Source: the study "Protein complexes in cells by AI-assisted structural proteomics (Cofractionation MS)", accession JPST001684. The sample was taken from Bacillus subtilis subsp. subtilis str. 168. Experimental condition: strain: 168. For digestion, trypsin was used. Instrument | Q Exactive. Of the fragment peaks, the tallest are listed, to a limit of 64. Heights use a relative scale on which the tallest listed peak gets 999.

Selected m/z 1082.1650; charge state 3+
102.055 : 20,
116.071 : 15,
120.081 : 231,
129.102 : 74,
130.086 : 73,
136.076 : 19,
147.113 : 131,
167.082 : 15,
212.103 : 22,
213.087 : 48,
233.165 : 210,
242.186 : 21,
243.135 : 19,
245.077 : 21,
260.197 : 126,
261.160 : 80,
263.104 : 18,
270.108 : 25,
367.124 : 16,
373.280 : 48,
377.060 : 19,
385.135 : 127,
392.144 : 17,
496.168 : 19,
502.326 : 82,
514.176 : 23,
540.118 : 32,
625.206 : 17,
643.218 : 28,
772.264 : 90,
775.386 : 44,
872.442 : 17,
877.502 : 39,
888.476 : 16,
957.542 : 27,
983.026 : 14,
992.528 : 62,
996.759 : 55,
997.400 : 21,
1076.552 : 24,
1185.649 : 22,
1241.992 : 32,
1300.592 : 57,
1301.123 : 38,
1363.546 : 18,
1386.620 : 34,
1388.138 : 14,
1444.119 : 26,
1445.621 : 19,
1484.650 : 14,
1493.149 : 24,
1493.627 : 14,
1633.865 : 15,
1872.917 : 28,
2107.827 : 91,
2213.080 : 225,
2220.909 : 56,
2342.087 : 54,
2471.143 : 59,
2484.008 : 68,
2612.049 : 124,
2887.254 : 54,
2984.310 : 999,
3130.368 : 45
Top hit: IFPN[Deamidated]GDEEEPNEEGLRFYDDLFDELLK (confident, 98%)
Elemental formula: C146H210N32O52
Calculated mass: 3243.4772 Da
Matched intensity: 76%
Bond coverage: 15 of 26
Protein match: Aryl-phospho-beta-D-glucosidase BglH (bglH, P40740)
Taxon: Bacillus subtilis
Order not shown by the fragments: I1-F2, G5-D6, P10-E12, G14-D19, L21-D23
Labelled peaks: 102.055 (E immonium), 120.081 (F immonium), 129.102 (y1-H2O), 130.086 (y1-NH3), 136.076 (Y immonium), 147.113 (y1), 212.103 (internal-PN), 213.087 (internal-PN[Deamidated]), 233.165 (a2), 242.186 (y2-H2O), 243.135 (internal-EL), 245.077 (internal-DE), 260.197 (y2), 261.160 (b2), 263.104 (internal-FD), 270.108 (internal-PN[Deamidated]G), 373.280 (y3), 385.135 (internal-PN[Deamidated]GD), 392.144 (internal-FDE), 502.326 (y4), 514.176 (internal-PN[Deamidated]GDE), 643.218 (internal-PN[Deamidated]GDEE), 872.442 (y14++), 877.502 (y7), 992.528 (y8), 1300.592 (y21++), 1386.620 (y23++), 1444.119 (y24++), 1484.650 (b25-NH3++), 1493.149 (b25++), 1872.917 (y15), 2213.080 (y18), 2342.087 (y19), 2471.143 (y20), 2887.254 (y24), 2984.310 (y25)